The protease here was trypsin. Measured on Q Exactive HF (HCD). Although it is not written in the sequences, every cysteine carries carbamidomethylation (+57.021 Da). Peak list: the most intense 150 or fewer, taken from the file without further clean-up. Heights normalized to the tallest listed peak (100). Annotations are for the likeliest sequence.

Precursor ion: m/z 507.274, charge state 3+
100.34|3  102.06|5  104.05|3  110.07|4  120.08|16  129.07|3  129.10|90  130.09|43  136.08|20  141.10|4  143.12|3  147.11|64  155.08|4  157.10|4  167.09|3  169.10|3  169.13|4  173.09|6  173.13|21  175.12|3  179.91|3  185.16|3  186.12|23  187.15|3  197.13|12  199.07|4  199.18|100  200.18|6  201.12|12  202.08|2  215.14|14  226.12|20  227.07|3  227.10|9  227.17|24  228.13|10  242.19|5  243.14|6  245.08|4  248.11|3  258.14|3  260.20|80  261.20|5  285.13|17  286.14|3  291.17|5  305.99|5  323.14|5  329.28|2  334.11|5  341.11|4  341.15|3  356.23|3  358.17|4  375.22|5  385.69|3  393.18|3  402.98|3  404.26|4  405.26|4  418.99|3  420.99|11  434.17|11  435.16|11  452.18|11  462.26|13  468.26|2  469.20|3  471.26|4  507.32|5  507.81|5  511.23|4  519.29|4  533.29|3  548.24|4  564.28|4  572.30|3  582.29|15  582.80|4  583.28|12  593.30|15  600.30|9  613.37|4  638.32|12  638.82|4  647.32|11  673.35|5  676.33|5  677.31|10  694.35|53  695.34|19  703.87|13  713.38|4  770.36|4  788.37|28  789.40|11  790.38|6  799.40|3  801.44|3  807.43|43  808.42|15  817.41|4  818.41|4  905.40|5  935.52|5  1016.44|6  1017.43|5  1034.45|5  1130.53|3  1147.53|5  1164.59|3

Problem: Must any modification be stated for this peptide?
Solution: No.

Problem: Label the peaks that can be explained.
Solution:
147.11 → y1
260.20 → y2
375.22 → y3
462.26 → y4
593.30 → y5
694.35 → y6
807.43 → y7
935.52 → y8
1164.59 → y10
582.80 → y10(2+)
647.32 → y11(2+)
703.87 → y12(2+)
227.17 → b2
713.38 → b6
129.10 → y1-H2O
130.09 → y1-NH3
242.19 → y2-H2O
676.33 → y6-H2O
638.32 → y11-H2O(2+)
199.18 → a2
187.15 → int(LT-CO)
197.13 → int(LT-H2O)
215.14 → int(LT)
227.07 → int(ED-H2O)
245.08 → int(ED)
334.11 → int(MSD)
356.23 → int(NKL)
471.26 → int(DNKL)
102.06 → imm E
104.05 → imm M
200.18 → a2 iso1
261.20 → y2 iso1
638.82 → y11-H2O(2+) iso1
695.34 → y6 iso1

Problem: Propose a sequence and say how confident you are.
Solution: LLEDNKLTMSDIK
Certainty: high

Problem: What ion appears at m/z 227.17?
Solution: Identity of m/z 227.17: b2 - the first 2 residues (LL), charge 1+.

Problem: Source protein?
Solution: Glucokinase, ROK family (CD630_24590, Q182E6), residues 52 to 64.